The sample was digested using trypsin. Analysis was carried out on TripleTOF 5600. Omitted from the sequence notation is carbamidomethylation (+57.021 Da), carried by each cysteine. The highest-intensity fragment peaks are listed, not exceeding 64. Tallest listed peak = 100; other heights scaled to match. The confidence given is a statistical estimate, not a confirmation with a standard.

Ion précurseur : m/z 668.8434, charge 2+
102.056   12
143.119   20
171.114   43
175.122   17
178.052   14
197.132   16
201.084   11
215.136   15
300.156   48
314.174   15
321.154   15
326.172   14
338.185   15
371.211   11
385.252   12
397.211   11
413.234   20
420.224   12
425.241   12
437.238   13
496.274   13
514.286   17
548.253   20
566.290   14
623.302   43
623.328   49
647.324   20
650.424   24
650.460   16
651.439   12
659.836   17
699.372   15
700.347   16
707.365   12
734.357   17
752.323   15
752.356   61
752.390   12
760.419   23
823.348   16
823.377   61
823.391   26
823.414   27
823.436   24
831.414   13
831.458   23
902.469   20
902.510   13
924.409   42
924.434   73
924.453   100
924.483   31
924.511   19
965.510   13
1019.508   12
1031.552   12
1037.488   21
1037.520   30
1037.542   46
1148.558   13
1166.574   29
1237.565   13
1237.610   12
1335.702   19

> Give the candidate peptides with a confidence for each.
1. VAELTAEGEVYR	highly likely, 90%

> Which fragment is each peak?
102.06	imm E
143.12	a2
171.11	b2
300.16	b3
321.15	y2-NH3
338.19	y2
413.23	b4
420.22	y3-NH3
496.27	b5-H2O
514.29	b5
566.29	y4
623.30	y5
659.84	parent-H2O²⁺
734.36	y6-H2O
752.36	y6
823.39	y7
924.43	y8
1019.51	y9-H2O
1037.52	y9
1148.56	y10-H2O
1166.57	y10
1237.61	y11